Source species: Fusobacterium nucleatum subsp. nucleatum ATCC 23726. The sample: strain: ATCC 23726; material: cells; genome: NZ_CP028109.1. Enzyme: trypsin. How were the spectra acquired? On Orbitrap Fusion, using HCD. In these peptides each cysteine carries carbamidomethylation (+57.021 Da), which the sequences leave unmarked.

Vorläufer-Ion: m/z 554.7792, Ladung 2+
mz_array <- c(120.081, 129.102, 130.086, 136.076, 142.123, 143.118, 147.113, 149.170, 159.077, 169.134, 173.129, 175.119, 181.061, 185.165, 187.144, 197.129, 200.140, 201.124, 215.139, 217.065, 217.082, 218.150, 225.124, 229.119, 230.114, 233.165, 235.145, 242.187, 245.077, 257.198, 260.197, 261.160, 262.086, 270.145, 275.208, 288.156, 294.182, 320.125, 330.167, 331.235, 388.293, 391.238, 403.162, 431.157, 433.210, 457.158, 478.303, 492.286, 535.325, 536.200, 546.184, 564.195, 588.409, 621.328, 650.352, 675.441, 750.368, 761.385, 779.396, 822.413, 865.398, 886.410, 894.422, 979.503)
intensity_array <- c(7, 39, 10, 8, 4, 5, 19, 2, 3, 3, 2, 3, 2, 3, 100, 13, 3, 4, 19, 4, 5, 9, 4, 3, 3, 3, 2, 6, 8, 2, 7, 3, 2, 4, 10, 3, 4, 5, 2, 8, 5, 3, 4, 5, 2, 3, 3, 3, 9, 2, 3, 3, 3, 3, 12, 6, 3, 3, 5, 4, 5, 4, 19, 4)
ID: TIDEN[Deamidated]GFLAK
Confidence in the match: firm, 99%
Lower-ranked matches: nothing close
Mass error: -0.9 ppm | Intensity explained: 67% | Cleavages seen: 8 of 9 | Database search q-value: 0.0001 | From protein: Inner membrane protein CreD (HMPREF0397_1237, D5RDF2) | Residues: 258-267 | Protein's organism: Fusobacterium nucleatum | Precursor neutral mass: 1107.544 Da | Order not fixed by the main ion series: T1-I2
Peak assignments: F immonium = 120.08, y1-H2O = 129.10, y1-NH3 = 130.09, y1 = 147.11, a2 = 187.14, b2-H2O = 197.13, y2-H2O = 200.14, y2-NH3 = 201.12, b2 = 215.14, DE-CO internal = 217.08, y2 = 218.15, ID internal = 229.12, FL-CO internal = 233.17, DE internal = 245.08, FL internal = 261.16, N[Deamidated]GF internal = 320.13, b3 = 330.17, y3 = 331.24, N[Deamidated]GFL internal = 433.21, y4 = 478.30, y5 = 535.33, y6 = 650.35, y7-H2O = 761.39, y7 = 779.40, y8 = 894.42